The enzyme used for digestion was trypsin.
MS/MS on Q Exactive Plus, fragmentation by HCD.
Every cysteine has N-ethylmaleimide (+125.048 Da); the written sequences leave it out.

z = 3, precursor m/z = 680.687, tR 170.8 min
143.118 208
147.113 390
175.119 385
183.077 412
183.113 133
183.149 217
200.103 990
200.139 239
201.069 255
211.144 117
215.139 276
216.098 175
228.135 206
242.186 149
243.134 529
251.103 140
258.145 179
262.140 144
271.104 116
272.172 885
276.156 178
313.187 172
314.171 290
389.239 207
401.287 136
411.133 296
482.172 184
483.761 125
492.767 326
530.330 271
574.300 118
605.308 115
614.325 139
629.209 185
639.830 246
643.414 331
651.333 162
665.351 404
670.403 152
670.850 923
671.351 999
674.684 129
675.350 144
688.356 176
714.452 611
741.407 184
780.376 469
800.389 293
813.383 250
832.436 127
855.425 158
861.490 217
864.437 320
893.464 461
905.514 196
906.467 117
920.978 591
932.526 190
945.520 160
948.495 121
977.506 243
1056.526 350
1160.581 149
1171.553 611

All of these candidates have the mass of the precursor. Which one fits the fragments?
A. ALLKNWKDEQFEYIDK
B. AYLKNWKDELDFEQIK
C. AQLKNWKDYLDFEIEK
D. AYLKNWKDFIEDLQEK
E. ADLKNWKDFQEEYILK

C, sequence AQLKNWKDYLDFEIEK. Matching the b and y ions to the spectrum gives 2 for A, 1 for B, 17 for C, 2 for D and 1 for E.

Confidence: 99%
Interpreted peaks:
mz,ion
200.103,b2
1171.553,y9
920.978,y14²⁺
780.376,y6
893.464,y7
183.077,b2-NH3
665.351,y5
147.113,y1
1056.526,y8
492.767,b8²⁺
864.437,y13²⁺
800.389,y12²⁺
389.239,y3
741.407,b6
258.145,y2-H2O
276.156,y2
688.356,b11²⁺
313.187,b3
855.425,y13-H2O²⁺
614.325,y14³⁺
674.684,precursor-H2O³⁺
483.761,b8-H2O²⁺
574.300,b9²⁺